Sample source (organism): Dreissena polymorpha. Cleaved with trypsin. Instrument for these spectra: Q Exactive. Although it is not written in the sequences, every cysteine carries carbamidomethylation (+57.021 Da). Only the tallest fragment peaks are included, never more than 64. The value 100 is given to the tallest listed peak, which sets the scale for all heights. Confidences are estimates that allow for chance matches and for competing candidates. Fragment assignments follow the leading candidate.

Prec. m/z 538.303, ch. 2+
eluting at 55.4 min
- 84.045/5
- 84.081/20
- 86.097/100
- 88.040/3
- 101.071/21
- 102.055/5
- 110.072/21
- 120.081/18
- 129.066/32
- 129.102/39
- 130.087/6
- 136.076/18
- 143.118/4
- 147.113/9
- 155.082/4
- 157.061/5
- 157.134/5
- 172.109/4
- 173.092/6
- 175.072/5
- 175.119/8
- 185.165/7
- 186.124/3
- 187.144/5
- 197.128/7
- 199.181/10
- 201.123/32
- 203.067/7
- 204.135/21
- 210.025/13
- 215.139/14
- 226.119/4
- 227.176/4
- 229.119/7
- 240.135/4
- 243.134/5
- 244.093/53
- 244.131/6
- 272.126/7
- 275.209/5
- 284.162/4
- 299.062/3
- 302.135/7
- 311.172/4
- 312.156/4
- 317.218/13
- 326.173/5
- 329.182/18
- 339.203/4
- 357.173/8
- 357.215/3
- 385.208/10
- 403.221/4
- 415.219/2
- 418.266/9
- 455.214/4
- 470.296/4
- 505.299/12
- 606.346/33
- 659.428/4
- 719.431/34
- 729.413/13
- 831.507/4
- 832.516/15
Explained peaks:
K-NH3 immonium: 84.08
L/I immonium: 86.10
D immonium: 88.04
a2: 101.07
b2: 129.07
y1-H2O: 129.10
y1-NH3: 130.09
y1: 147.11
y2-H2O: 186.12
IT-CO internal: 187.14
IT-H2O internal: 197.13
II-CO internal: 199.18
DI-CO internal: 201.12
y2: 204.14
IT internal: 215.14
II internal: 227.18
DI internal: 229.12
b3: 244.09
y3: 317.22
a4: 329.18
b4: 357.17
ITST internal: 403.22
y4: 418.27
y5: 505.30
y6: 606.35
y7: 719.43
y8: 832.52
Potential peptides: {"GADIITSTLGK": "99%"}
Elemental formula: C46H82N12O17
Theoretical neutral mass: 1074.5921 Da
Share of listed intensity explained: 69%
Bonds covered: 9 of 10
Species: Dreissena polymorpha
Precursor neutral mass: 1074.591 Da
Stretches of unproven order: G1-A2